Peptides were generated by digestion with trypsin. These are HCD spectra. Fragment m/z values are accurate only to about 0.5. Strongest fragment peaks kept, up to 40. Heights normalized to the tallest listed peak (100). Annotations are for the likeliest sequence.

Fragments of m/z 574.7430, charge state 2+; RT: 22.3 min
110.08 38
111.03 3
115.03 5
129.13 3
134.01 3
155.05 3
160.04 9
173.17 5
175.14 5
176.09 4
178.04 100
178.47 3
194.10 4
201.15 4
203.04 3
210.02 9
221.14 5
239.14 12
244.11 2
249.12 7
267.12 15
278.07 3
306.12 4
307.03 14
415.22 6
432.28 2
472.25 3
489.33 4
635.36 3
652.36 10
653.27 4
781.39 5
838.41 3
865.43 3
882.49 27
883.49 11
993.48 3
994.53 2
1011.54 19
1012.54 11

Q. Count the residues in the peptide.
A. 9 residues in total.

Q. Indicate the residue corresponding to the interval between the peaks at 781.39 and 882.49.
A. That is a gap of 101.10, so it matches threonine (T) (residue mass 101.05).

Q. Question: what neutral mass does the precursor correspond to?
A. Applying (m/z − 1.00728) × 2 yields 1147.471 Da.

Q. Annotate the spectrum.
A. 175.14 [y1] | 432.28 [y3] | 489.33 [y4] | 652.36 [y5] | 781.39 [y6] | 882.49 [y7] | 1011.54 [y8] | 267.12 [b2] | 415.22 [y3-NH3] | 472.25 [y4-NH3] | 635.36 [y5-NH3] | 865.43 [y7-NH3] | 993.48 [y8-H2O] | 249.12 [b2-H2O] | 239.14 [a2] | 653.27 [y5 isotope] | 883.49 [y7 isotope] | 1012.54 [y8 isotope]

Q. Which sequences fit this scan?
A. HETEYGPC(+57.02)R [very strong, 99%]

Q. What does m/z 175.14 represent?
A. It is y1 at m/z 175.14: the last residue (R), charge 1+.

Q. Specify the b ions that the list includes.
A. b2.